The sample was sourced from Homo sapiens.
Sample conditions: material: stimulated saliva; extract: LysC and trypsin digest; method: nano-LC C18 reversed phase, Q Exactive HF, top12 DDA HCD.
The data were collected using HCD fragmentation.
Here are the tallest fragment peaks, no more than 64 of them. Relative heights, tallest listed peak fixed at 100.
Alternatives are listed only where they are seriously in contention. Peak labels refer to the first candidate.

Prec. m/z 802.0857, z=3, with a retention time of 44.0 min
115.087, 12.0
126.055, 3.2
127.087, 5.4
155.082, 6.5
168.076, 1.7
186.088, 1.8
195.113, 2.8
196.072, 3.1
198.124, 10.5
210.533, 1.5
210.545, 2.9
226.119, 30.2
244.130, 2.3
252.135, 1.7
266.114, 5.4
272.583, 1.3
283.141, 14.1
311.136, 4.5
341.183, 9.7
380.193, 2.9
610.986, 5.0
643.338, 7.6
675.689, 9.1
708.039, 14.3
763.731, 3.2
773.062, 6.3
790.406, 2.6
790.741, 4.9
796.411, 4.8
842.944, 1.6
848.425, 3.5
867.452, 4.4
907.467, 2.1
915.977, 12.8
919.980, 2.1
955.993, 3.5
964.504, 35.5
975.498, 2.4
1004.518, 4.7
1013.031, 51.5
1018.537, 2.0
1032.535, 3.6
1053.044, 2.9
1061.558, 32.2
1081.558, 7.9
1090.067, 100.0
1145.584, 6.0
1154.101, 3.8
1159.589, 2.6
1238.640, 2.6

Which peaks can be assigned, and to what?
y2 +PQ = 244.130, y3 +P = 341.183, y8 = 848.425, y11 +PHR = 1238.640, y16^2 = 867.452, y17^2 +P = 915.977, y18^2 +P = 964.504, y19^2 +P = 1013.031, y20^2 +P = 1061.558, y20^3 = 708.039, y21^2 +G = 1090.067, y22^2 +Q = 1154.101, b2 +PQ = 226.119, b3 +G = 283.141, b4 +P = 380.193, b20^2 = 1032.535, y17-NH3^2 = 907.467, y18-NH3^2 = 955.993, y20-NH3^2 = 1053.044, y21-NH3^2 = 1081.558, y22-NH3^2 = 1145.584, b3-NH3 = 266.114, a2 = 198.124, parent-NH3^3 = 796.411, internal-GP-CO = 127.087, internal-GP = 155.082, internal-QG = 186.088, internal-PP = 195.113, internal-GPP = 252.135

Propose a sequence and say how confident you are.
1. PQGPPPPPQGGRPHRPPQGQPPQ (almost certain, 99%)